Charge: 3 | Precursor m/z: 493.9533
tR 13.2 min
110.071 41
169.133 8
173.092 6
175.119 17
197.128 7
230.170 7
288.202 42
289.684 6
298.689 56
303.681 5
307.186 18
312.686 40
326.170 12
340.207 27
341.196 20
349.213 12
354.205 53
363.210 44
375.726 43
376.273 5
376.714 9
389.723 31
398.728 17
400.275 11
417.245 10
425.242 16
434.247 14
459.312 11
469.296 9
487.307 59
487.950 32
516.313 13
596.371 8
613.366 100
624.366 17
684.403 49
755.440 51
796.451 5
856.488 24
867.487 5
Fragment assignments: 110.071: imm. H, 169.133: int(PV-CO), 173.092: int(TA), 175.119: y1+, 197.128: int(PV), 230.170: cleaved tag, 288.202: y2+, 303.681: b4-H2O++, 307.186: y5++, 312.686: b4++, 326.170: int(PVE), 354.205: b5-H2O++, 363.210: b5++, 389.723: b6-H2O++, 398.728: b6++, 400.275: b2+, 417.245: y3+, 425.242: b7-H2O++, 434.247: b7++, 459.312: a3+, 469.296: b3-H2O+, 487.307: b3+, 487.950: precursor-H2O+++, 516.313: y4+, 596.371: a4+, 613.366: y5+, 624.366: b4+, 684.403: y6+, 755.440: y7+, 796.451: b6+, 856.488: y8+, 867.487: b7+
Potential peptides: {"[TMT6plex]-IGSHTAAPVEIR": "99%"}
Calculated mass: 1478.8408 Da
Intensity explained: 81%
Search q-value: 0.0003
Protein match: Importin N-terminal domain-containing protein (CTHT_0036850, G0S7M4)
Location: 43-54
Species: Chaetomium thermophilum
Neutral mass: 1478.838 Da

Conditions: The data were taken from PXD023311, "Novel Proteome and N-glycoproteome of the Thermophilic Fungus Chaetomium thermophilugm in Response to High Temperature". Species: Thermochaetoides thermophila. Sample conditions: strain: CGMCC 3.17990; material: mycelium; medium: CCM medium; time: 3 days growth; temperature: 30, 50 and 55 °C mixed in one TMT set; fraction: 7. The protease here was trypsin. MS2 spectra: HCD, acquired on Q Exactive Plus.